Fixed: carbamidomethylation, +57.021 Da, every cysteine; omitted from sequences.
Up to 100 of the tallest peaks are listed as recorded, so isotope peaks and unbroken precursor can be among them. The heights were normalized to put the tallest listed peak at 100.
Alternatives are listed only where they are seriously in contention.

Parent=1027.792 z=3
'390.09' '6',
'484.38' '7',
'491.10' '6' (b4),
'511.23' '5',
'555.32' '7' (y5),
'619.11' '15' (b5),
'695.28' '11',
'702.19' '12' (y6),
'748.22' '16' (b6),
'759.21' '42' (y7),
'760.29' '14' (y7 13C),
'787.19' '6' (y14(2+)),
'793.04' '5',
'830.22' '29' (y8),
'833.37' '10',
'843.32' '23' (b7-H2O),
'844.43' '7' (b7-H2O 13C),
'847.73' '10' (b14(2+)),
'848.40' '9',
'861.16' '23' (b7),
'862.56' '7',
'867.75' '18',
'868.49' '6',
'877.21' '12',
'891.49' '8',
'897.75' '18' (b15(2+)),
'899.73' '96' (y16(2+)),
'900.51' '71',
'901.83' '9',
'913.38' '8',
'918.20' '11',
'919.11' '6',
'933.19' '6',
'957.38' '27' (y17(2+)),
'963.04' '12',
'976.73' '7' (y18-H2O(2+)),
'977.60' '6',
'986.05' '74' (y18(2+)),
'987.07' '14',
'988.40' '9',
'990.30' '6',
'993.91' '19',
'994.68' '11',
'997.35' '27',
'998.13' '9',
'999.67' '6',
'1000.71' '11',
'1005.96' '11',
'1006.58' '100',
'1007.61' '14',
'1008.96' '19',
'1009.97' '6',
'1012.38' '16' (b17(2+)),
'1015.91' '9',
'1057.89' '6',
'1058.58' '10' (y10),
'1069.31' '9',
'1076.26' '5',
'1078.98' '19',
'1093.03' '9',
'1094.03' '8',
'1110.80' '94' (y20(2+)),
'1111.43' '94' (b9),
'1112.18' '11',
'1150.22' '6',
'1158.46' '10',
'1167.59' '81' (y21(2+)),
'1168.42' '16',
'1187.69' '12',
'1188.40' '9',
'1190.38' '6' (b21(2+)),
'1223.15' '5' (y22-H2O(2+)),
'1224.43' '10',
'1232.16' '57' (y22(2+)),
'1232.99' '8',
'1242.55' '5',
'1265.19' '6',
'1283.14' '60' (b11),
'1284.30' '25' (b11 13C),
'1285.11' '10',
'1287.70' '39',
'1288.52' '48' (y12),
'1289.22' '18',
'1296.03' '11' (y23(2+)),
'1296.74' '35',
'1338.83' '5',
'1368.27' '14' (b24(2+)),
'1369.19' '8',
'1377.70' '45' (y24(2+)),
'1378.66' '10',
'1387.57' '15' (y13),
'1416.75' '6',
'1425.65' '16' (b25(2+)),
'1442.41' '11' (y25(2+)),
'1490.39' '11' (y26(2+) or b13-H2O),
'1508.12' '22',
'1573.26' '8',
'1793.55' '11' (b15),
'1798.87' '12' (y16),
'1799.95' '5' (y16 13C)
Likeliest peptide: TPEYQELYSGDPQWVTES[+27.9949]IAGM[+15.9949]AHDGR
Confidence: 80%
Runners-up: TPEYQELYSGDPQWVT[+27.9949]ESIAGM[+15.9949]AHDGR (5%); something else (15%)
These differ only in where the modification sits.
Protein match: Formate acetyltransferase (C8U37_10827, A0A2T5IKY9)
Protein positions: 309-335
Precursor neutral mass: 3080.354 Da

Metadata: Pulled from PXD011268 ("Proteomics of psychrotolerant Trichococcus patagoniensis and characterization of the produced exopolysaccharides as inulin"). Species sampled: Trichococcus patagoniensis. The digesting enzyme was trypsin. The mass spectrometer used was LTQ Orbitrap, with CID as the fragmentation method. Fragment masses are of low resolution, good to about 0.5 m/z.